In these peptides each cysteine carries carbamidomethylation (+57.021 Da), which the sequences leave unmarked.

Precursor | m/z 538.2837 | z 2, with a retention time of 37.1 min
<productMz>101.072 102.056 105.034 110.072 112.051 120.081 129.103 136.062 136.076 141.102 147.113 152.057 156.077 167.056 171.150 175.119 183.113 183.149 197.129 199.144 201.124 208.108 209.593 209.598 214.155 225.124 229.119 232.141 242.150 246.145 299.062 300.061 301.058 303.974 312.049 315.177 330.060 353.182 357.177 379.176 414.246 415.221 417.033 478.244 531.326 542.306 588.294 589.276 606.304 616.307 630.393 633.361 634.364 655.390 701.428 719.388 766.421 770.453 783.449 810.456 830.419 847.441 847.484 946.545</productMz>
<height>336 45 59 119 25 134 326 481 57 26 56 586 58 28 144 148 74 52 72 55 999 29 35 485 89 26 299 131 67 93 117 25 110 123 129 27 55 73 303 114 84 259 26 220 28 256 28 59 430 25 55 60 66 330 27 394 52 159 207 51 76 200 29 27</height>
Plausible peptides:
1) DIQIQVM(+15.99)GR [99%]
Modifications: oxidation on M7; Bond coverage: 7 of 8; Protein: Adenylyl cyclase-associated protein 2 (Cap2, Q9CYT6); Neutral mass: 1074.553 Da; Order not shown by the fragments: D1-I2
Peak annotations: 101.072 Imm-Q; 175.119 y1; 201.124 a2; 229.119 b2; 232.141 y2; 315.177 y3-CH4SO; 357.177 b3; 379.176 y3; 414.246 y4-CH4SO; 478.244 y4; 542.306 y5-CH4SO; 589.276 y5-NH3; 606.304 y5; 655.390 y6-CH4SO; 719.388 y6; 783.449 y7-CH4SO; 830.419 y7-NH3; 847.441 y7

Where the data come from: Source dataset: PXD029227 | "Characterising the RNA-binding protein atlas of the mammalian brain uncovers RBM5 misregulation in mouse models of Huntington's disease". The origin of the sample is Mus musculus. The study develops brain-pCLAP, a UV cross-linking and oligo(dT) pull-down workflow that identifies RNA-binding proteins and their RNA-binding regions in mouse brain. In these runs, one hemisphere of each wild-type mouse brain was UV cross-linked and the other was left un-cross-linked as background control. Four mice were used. Sample conditions: material: brain hemisphere dissociated cells; genotype: wild type (R6/2 littermate); treatment: UV cross-linked (254 nm); extract: oligo(dT) pull-down of RNA-bound peptides; method: Q Exactive HF, C18 nanoLC, DDA. Digestion: trypsin. Ions fragmented via HCD.